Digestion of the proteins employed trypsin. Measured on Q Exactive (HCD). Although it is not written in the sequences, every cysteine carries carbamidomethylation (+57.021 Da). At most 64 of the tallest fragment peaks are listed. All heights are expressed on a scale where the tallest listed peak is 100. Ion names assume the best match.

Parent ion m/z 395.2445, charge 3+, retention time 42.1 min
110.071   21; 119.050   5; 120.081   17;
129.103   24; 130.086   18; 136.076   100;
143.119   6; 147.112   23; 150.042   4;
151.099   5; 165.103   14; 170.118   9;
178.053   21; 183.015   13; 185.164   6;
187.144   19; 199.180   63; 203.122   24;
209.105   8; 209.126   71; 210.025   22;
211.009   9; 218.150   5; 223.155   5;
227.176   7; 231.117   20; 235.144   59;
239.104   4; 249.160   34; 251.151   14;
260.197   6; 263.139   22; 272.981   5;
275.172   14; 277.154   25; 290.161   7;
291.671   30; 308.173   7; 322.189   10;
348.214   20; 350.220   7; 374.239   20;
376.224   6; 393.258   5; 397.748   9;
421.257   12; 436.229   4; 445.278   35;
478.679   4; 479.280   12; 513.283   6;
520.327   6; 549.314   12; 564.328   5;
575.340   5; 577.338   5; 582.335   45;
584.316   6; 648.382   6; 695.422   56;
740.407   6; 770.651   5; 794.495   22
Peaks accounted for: 147.112 -> y_1 +K; 218.150 -> y_2 +A; 275.172 -> y_3 +G; 374.239 -> y_4 +V; 445.278 -> y_5 +A; 582.335 -> y_6 +H; 291.671 -> y_6++; 695.422 -> y_7 +L; 348.214 -> y_7++; 794.495 -> y_8 +V; 397.748 -> y_8++; 479.280 -> y_9++ +Y; 227.176 -> b_2 +IL; 129.103 -> y_1-H2O; 130.086 -> y_1-NH3; 199.180 -> a_2; 209.105 -> internal HA; 223.155 -> internal LH-CO; 235.144 -> internal YV-CO; 249.160 -> internal LY-CO; 251.151 -> internal LH; 263.139 -> internal YV; 277.154 -> internal LY; 308.173 -> internal HAV; 322.189 -> internal LHA; 350.220 -> internal VLH; 376.224 -> internal LYV; 421.257 -> internal VLHA; 513.283 -> internal YVLH; 110.071 -> imm. H; 136.076 -> imm. Y
Matches:
#1 ILYVLHAVGAK (0.99)
Modified residues: none
Elemental formula: C57H94N14O13
Theoretical neutral mass: 1182.7125 Da
Intensity explained: 68%
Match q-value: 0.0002
Observed mass: 1182.712 Da